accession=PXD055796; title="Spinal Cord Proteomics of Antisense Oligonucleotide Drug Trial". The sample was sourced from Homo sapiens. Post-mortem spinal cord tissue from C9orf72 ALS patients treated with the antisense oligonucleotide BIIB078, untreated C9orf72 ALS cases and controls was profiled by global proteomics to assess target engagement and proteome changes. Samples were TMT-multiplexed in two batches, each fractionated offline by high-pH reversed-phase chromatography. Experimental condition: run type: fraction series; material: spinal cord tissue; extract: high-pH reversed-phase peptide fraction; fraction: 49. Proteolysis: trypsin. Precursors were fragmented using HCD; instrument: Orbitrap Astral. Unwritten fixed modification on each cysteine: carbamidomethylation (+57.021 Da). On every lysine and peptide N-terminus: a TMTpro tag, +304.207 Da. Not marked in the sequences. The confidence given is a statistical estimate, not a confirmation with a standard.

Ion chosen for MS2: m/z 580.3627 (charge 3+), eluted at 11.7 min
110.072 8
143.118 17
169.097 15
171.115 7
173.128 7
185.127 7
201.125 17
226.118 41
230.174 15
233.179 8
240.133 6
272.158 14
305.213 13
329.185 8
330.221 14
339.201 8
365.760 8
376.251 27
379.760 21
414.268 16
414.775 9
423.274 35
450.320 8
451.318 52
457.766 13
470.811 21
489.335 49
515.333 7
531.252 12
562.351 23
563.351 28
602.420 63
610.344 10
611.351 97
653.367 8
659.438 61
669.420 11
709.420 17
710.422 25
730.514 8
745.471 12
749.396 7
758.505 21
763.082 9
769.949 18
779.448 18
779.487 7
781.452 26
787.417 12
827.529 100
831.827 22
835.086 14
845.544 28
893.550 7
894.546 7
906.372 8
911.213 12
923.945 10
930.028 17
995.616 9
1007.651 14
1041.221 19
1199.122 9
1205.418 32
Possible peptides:
1) AILGVSLAVCK - 0.99
Modified residues: only the fixed ones | Formula: C66[13C]14H141N15[15N]4O20S | Share of listed intensity explained: 49% | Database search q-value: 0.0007 | Observed mass: 1738.066 Da | Specificity: one end was not made by the enzyme
Peak identities: internal SL-CO at 173.13; internal LA at 185.13; internal SL at 201.13; internal SLA at 272.16; tag ion at 305.21; b1 at 376.25; y1 at 451.32; b2 at 489.34; b3 at 602.42; y2 at 611.35; b4 at 659.44; y3 at 710.42; a5 at 730.51; b5 at 758.51; y4 at 781.45; b6-H2O at 827.53; b6 at 845.54; y5 at 894.55